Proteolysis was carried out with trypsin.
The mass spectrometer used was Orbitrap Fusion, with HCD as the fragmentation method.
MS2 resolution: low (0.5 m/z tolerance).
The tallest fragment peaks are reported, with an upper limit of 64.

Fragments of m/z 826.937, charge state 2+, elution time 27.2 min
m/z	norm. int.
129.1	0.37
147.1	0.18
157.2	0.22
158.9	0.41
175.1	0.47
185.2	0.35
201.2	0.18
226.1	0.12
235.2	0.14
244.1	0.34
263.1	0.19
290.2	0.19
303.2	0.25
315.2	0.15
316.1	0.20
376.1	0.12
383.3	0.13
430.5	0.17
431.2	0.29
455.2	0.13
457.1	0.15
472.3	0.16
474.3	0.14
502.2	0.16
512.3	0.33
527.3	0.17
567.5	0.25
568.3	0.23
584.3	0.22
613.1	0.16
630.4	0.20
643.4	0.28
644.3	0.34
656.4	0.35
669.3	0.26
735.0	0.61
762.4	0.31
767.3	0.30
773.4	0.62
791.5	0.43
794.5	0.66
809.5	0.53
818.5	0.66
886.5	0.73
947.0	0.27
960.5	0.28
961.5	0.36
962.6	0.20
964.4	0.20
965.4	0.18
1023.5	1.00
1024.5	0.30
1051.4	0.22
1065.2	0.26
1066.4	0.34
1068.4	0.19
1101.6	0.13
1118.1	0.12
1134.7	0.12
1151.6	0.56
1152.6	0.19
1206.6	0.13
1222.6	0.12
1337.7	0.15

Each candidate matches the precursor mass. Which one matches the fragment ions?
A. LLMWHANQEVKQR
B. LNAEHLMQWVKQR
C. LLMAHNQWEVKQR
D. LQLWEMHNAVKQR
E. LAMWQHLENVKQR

Chosen: E (LAMWQHLENVKQR). Compare the matched b and y ions: 4 for A, 6 for B, 5 for C, 4 for D and 18 for E.

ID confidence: firm
Matched peaks:
157.2 → a2 or y1-H2O
158.9 → imm(W)
175.1 → y1
185.2 → b2
303.2 → y2
316.1 → b3
431.2 → y3
502.2 → b4
512.3 → y8^2 or y4-H2O
630.4 → b5
644.3 → y5
669.3 → y10^2
735.0 → y11^2
767.3 → b6
773.4 → y6
886.5 → y7
1023.5 → y8
1024.5 → y8 13C
1151.6 → y9
1152.6 → y9 13C
1222.6 → b10
1337.7 → y10